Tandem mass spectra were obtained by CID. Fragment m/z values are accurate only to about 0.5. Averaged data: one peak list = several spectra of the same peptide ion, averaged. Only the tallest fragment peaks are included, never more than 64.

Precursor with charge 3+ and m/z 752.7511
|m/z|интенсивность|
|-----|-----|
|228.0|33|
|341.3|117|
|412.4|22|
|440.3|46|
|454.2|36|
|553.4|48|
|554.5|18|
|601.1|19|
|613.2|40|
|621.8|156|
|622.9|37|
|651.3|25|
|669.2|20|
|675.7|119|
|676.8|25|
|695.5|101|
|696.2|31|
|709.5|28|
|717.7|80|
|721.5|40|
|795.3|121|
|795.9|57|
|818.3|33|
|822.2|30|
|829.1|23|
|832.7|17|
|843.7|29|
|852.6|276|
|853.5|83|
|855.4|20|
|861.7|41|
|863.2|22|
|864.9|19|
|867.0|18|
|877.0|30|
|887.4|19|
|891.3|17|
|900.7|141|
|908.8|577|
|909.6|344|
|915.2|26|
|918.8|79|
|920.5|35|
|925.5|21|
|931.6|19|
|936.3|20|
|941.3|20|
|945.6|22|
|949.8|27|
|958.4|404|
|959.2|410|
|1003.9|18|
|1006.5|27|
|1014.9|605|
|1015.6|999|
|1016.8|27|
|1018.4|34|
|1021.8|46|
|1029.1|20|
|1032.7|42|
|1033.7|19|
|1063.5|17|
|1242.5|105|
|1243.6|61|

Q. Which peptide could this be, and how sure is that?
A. VQLVINVTFPLTIEDYVHR (99%)

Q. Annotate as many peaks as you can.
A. 818.3 -> y6+; 1242.5 -> y10+; 621.8 -> y10++; 695.5 -> y11++; 795.3 -> y13++; 852.6 -> y14++; 908.8 -> y15++; 958.4 -> y16++; 228.0 -> b2+; 341.3 -> b3+; 440.3 -> b4+; 553.4 -> b5+; 1014.9 -> y17++ or b9+; 554.5 -> b5+ isotope; 1243.6 -> y10+ isotope

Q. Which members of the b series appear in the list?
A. b2, b3, b4 and b5.

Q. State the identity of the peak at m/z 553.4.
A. m/z 553.4: b5+, the first 5 residues (VQLVI), charge 1+.

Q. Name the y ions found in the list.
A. y6, y10, y11, y13, y14, y15 and y16.